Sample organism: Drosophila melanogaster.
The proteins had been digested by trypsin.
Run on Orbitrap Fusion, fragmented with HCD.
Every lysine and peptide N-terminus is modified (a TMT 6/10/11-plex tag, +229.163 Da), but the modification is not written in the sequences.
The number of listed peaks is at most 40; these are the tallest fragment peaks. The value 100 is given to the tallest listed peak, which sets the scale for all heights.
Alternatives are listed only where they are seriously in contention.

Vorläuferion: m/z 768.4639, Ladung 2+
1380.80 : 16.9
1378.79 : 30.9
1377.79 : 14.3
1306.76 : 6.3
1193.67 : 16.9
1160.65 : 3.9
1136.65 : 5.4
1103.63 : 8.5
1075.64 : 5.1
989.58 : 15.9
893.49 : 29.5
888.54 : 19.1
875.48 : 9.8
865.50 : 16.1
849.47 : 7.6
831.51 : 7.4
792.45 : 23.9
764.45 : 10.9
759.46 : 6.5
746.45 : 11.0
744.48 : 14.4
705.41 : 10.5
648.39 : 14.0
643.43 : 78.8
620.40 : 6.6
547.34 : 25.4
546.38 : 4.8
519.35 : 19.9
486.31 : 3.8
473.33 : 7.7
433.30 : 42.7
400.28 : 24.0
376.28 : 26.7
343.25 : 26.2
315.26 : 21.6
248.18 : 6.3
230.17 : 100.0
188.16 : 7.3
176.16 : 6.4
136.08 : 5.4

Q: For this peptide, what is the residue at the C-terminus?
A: The residue is lysine (K).

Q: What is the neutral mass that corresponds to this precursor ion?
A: With 1.00728 as the proton mass, (m/z − 1.00728) × 2 = 1534.913 Da.

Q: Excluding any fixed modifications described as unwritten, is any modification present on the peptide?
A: No, nothing to report.

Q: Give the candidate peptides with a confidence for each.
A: LGFTGSTPIGK (prob. 99%)

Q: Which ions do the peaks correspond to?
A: 376.28 -> y1, 433.30 -> y2, 546.38 -> y3, 643.43 -> y4, 744.48 -> y5, 831.51 -> y6, 888.54 -> y7, 989.58 -> y8, 1136.65 -> y9, 1193.67 -> y10, 343.25 -> b1, 400.28 -> b2, 547.34 -> b3, 648.39 -> b4, 705.41 -> b5, 792.45 -> b6, 893.49 -> b7, 1103.63 -> b9, 1160.65 -> b10, 875.48 -> b7-18, 315.26 -> a1, 519.35 -> a3, 620.40 -> a4, 764.45 -> a6, 865.50 -> a7, 1075.64 -> a9, 759.46 -> precursor-18^2, 230.17 -> whole tag

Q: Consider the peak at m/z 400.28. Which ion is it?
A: At m/z 400.28 the ion is b2, which denotes the first 2 residues (LG), charge 1+.

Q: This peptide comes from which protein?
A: 10-formyltetrahydrofolate dehydrogenase (CG8665, Q6NNU7), residues 656 to 666 (shared; other genes: 1).

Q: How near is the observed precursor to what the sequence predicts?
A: Theoretical m/z 768.4635; mass error +0.5 ppm.